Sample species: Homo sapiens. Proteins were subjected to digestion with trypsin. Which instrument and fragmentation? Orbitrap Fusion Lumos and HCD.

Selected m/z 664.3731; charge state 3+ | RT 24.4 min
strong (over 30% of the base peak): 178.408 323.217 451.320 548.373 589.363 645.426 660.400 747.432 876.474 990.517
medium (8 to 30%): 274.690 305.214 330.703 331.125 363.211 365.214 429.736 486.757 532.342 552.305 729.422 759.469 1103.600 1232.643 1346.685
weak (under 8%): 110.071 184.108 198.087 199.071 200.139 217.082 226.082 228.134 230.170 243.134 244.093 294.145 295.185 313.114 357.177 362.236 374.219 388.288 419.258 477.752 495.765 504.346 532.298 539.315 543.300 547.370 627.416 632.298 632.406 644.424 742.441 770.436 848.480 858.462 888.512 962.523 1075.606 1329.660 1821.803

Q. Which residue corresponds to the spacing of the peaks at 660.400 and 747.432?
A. Measured gap 87.032 versus residue mass 87.032: a match to serine (S).

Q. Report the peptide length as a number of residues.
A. 14 residues long.

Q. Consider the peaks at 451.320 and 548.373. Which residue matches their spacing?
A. A difference of 97.053 is observed; it matches proline (P), residue mass 97.053.

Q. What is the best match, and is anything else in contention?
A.
#1 (+304.21)-GGIGASENLENPPK(+304.21) [0.99]

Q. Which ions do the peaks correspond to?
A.
199.071,int(SE-H2O)
200.139,int(NL-CO)
217.082,int(SE)
226.082,int(EN-H2O)
228.134,int(NL)
243.134,int(LE)
244.093,int(EN)
274.690,y2++
305.214,whole tag
313.114,int(SEN-H2O)
323.217,y3++
331.125,int(SEN)
357.177,int(ENL)
362.236,b1
419.258,b2
451.320,y1
504.346,a3
532.342,b3
548.373,y2
589.363,b4
627.416,y3-H2O
632.406,a5
645.426,y3
660.400,b5
729.422,b6-H2O
742.441,y4-NH3
747.432,b6
759.469,y4
848.480,a7
858.462,b7-H2O
876.474,b7
888.512,y5
962.523,a8
990.517,b8
1075.606,a9
1103.600,b9
1232.643,b10
1329.660,b11-NH3
1346.685,b11

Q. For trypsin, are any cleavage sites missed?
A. Missed sites: 0.

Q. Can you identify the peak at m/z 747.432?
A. For m/z 747.432, the assignment is b6: the first 6 residues (GGIGAS), charge 1+.

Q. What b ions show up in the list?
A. b1, b2, b3, b4, b5, b6, b7, b8, b9, b10 and b11.

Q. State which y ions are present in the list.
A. y1, y2, y3, y4 and y5.